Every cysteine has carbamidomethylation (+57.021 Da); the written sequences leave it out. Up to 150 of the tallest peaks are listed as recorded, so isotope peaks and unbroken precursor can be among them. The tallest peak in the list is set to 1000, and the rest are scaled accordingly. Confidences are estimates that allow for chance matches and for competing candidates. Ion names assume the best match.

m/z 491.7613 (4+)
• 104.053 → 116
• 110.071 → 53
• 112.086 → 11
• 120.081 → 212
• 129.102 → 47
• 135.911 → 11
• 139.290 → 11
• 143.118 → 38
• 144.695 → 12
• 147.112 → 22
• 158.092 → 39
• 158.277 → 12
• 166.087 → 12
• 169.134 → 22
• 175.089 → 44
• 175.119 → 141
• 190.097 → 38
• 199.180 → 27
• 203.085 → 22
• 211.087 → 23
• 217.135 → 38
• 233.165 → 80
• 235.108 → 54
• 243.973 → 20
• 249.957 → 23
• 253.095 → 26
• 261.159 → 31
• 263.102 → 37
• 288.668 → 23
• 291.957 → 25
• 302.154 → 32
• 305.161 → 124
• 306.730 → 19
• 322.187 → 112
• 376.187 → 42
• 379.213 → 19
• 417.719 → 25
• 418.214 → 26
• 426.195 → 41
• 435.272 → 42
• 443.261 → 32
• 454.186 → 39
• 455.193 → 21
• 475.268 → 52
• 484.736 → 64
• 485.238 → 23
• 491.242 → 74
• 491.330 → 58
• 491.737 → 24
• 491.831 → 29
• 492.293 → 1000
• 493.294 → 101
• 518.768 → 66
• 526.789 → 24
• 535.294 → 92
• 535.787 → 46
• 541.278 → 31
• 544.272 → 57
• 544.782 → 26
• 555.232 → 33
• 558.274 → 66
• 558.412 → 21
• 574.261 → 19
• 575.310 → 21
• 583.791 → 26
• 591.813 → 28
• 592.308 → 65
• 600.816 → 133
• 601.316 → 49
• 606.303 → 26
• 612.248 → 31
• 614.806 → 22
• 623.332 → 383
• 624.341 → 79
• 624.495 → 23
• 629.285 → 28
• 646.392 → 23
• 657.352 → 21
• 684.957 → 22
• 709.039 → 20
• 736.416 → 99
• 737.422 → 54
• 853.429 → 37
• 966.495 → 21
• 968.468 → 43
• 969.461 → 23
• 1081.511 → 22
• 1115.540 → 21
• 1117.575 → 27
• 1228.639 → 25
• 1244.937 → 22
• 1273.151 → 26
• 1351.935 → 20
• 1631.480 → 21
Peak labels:
y1 +R	175.119
y2 +F	322.187
y3 +L	435.272
y5 +MG	623.332
y6 +L	736.416
b2 +MA	203.085
b4 +NH	454.186
b5 +T	555.232
b6 +G	612.248
b8 +KL	853.429
b9 +D	968.468
b9++	484.736
b10 +F	1115.540
b10++	558.274
b11++ +I	614.806
y1-NH3	158.092
y2-NH3	305.161
y4-NH3	475.268
y5-NH3	606.303
b8-H2O++	418.214
a2	175.089
int FI-CO	233.165
int DF-CO	235.108
int FI	261.159
int DF	263.102
int LMG	302.154
int LDF	376.187
imm. M	104.053
imm. H	110.071
imm. R-NH3	112.086
imm. F	120.081
b4 iso1	455.193
b9++ iso1	485.238
y5 iso1	624.341
y6 iso1	737.422
Rank 1: MANHTGKLDFILMGLFR 99%
Modifications: none
Chemical formula: C89H142N24O22S2
Intensity explained: 44%
Observed mass: 1963.016 Da

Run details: Recorded for this sample: run type: standard. Fragmentation method: HCD. The peptides are synthetic standards.